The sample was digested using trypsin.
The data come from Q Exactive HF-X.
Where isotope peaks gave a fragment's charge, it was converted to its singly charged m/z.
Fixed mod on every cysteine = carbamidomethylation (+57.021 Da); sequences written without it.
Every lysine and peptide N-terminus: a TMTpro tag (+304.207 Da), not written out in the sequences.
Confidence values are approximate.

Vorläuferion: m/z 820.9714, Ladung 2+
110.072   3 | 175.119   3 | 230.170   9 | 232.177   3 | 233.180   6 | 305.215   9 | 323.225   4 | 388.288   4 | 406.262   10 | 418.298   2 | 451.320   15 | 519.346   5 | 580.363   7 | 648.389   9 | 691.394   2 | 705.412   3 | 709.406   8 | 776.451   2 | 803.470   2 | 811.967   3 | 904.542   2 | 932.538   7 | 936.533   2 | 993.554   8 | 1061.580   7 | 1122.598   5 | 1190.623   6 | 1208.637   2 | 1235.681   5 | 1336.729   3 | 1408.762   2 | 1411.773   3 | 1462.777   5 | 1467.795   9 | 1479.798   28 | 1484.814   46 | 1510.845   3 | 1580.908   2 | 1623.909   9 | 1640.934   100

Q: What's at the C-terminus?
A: K, lysine.

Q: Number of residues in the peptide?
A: Residues: 9.

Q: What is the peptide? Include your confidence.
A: TLEGNIEEK (secure)

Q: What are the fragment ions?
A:
precursor	1640.934
y(1)	451.320
b(1)	406.262
b(3)	648.389
tag ion	305.215
y(6)	993.554
y(3)	709.406
b(7)	1061.580
y(2)	580.363
b(6)	932.538
b(8)	1190.623
b(2)	519.346
y(8)	1235.681
y(7)	1122.598
precursor-18^2	811.967
b(4)	705.412
a(6)	904.542
y(5)	936.533
y(3)-18	691.394

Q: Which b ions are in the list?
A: b1, b2, b3, b4, b6, b7 and b8.

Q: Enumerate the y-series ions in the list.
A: y1, y2, y3, y5, y6, y7 and y8.

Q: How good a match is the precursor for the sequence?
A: theoretical_mz=820.9712; error=+0.3 ppm.

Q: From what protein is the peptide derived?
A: Golgin subfamily A member 4 isoform X1 (GOLGA4, A0A9F5IXR8), residues 1957 to 1965.